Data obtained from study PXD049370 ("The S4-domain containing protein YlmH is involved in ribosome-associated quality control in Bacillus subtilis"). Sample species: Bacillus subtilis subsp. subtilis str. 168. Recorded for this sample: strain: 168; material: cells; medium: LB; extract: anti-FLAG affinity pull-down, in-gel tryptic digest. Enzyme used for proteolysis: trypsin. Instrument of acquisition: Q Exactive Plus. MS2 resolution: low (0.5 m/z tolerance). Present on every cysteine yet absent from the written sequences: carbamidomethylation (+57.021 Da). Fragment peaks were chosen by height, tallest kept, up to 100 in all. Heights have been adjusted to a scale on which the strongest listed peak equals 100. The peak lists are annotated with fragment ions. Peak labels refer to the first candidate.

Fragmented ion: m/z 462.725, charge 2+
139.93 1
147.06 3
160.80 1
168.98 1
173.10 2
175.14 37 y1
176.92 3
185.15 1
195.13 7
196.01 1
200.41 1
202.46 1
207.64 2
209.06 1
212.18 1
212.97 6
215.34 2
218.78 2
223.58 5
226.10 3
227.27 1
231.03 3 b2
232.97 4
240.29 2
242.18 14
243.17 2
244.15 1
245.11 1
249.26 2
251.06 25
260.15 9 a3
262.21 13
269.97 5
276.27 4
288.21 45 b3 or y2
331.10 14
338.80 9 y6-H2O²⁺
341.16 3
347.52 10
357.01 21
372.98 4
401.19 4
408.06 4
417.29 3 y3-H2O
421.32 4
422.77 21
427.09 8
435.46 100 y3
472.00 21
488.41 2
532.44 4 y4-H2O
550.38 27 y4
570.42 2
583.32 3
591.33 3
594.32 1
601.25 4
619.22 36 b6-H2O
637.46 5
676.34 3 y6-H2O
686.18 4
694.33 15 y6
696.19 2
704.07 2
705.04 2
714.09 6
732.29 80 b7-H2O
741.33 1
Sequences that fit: {"ETGSDFIR": 0.98}
Mods: none
Formula: C39H61N11O15
Matched intensity: 58%
Cleavages seen: 4 of 7
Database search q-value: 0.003
From protein: UvrABC system protein A (uvrA, O34863)
Protein positions: 387-394
Measured neutral mass: 923.435 Da
Order not shown by the fragments: E1-T2, G3-S4, F6-I7